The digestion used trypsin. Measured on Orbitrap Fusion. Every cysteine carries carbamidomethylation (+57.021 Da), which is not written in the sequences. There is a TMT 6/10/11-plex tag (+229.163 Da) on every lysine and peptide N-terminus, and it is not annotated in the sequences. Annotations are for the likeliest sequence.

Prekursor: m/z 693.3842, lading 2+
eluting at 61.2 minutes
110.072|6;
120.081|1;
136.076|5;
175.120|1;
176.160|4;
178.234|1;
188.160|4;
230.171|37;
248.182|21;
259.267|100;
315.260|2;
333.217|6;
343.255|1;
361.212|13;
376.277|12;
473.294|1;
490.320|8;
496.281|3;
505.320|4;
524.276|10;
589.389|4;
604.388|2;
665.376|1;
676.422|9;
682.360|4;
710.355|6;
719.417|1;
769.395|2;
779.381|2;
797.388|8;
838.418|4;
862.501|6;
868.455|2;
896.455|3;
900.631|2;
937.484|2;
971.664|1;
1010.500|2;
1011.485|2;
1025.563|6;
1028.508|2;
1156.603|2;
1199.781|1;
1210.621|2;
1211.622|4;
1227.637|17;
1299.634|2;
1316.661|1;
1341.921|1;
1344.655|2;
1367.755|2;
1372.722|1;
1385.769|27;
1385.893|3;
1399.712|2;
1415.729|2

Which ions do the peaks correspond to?
376.277: y1 | 490.320: y2 | 589.389: y3 | 676.422: y4 | 862.501: y5 | 1025.563: y6 | 361.212: b1 | 524.276: b2 | 710.355: b3 | 797.388: b4 | 896.455: b5 | 1010.500: b6 | 473.294: y2-NH3 | 779.381: b4-H2O | 333.217: a1 | 496.281: a2 | 682.360: a3 | 769.395: a4 | 1385.769: p | 136.076: Y immonium | 230.171: intact tag

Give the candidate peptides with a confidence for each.
- MYWSVNK (secure, 99%)

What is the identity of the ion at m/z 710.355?
m/z 710.355, ion b3, the first 3 residues (MYW), charge 1+.

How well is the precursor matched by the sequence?
The m/z calculates to 693.3862, so the error is -2.9 ppm.

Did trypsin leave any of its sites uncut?
The peptide contains none.